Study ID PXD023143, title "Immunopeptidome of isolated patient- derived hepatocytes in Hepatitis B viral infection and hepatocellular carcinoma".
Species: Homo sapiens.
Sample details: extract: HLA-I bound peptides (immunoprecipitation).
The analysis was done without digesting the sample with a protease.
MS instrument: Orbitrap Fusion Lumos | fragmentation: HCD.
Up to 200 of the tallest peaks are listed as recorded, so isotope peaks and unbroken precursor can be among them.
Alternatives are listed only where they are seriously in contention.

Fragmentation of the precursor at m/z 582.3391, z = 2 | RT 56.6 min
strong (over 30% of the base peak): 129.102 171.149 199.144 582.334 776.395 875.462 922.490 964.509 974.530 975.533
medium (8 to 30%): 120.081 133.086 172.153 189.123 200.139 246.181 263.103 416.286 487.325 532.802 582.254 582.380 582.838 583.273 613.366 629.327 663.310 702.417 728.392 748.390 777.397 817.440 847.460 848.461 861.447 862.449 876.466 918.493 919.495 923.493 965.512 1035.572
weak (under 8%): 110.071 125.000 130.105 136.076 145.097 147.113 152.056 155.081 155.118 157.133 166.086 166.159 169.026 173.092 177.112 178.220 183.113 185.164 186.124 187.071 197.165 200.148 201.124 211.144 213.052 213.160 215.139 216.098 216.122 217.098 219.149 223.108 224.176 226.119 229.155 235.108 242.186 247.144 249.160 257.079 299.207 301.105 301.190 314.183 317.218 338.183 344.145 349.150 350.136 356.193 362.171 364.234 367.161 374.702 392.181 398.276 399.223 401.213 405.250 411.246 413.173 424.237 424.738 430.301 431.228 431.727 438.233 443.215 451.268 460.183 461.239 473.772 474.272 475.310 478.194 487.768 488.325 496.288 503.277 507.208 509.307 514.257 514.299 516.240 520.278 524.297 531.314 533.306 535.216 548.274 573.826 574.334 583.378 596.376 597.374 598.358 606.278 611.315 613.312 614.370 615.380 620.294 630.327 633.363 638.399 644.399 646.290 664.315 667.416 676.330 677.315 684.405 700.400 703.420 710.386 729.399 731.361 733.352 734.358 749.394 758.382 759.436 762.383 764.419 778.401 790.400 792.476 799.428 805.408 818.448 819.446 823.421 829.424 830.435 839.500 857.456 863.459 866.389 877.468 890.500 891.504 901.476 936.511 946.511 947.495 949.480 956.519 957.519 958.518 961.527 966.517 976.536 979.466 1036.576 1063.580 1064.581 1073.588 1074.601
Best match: KLYDIDVAKV (firm, 99%)
Chemical formula: C54H90N12O16
Calculated monoisotopic mass: 1162.6598 Da
Explained intensity: 22%
Cleavages seen: 8 of 9
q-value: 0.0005
Observed mass: 1162.664 Da
Residues the ladder does not order: K9-V10
Peak labels: 136.076 Y immonium; 224.176 b2-H2O+; 229.155 y2-NH3+; 242.186 b2+; 246.181 y2+; 299.207 y3-H2O+; 317.218 y3+; 374.702 b6++; 398.276 y4-H2O+; 405.250 b3+; 416.286 y4+; 424.237 b7++; 424.738 b7++ M+1; 520.278 b4+; 531.314 y5+; 573.826 p-NH3++; 582.334 p++; 582.838 p++ M+1; 633.363 b5+; 644.399 y6+; 731.361 b6-NH3+; 748.390 b6+; 749.394 b6+ M+1; 847.460 b7+; 848.461 b7+ M+1; 890.500 a8+; 891.504 a8+ M+1; 901.476 b8-NH3+; 918.493 b8+; 919.495 b8+ M+1; 922.490 y8+; 923.493 y8+ M+1; 1035.572 y9+; 1036.576 y9+ M+1
Apparently also in the isolation window: VVFDSQGKLVA/2 at m/z 581.83, with 189.123 y2+; 199.144 b2+; 430.301 y4+; 461.239 b4+; 487.325 y5+; 548.274 b5+; 615.380 y6+; 676.330 b6+; 702.417 y7+; 733.352 b7+; 817.440 y8+; 861.447 b8+; 964.509 y9+; 974.530 b9+; 1063.580 y10+